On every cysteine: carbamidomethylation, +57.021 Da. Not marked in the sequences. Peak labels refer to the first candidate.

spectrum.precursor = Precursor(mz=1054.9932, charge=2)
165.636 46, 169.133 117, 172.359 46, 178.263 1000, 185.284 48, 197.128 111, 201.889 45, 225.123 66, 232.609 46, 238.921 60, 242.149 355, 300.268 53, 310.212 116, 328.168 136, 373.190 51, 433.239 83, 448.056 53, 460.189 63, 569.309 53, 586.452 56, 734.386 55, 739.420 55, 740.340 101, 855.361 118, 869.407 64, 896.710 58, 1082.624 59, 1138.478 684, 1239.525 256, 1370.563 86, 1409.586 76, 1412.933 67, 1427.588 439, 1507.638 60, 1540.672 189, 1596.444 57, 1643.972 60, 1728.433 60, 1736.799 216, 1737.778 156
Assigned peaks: internal PV-CO = 169.133; internal PV = 197.128; b2-NH3 = 225.123; b2 = 242.149; internal PVL = 310.212; internal MPV = 328.168; b3 = 373.190; y4 = 433.239; b5 = 569.309; b7 = 739.420; y6 = 740.340; y7 = 855.361; y10 = 1138.478; y11 = 1239.525; y12 = 1370.563; y13-H2O = 1409.586; y13 = 1427.588; y14 = 1540.672; y16 = 1736.799
Top hit: LQMPVLGMTPADDFCQGTK
Confidence in the match: 0.99
Other contenders: none found
Monoisotopic mass: 2107.9741 Da
Explained intensity: 60%
Cleavages seen: 10 of 18
From protein: Dihydropyrimidinase-related protein 4 (DPYSL4, A0A096NSV5)
Protein positions: 76-94
Precursor neutral mass: 2107.972 Da
Residues the ladder does not order: L1-Q2, P4-V5, P10-D12, F14-C15, Q16-K19

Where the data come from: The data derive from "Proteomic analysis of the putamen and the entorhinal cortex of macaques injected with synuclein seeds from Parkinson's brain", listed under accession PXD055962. Sample details: organism: Papio (baboon). The protein sample was treated with trypsin for digestion. Instrument and fragmentation method: Orbitrap Fusion Lumos, HCD.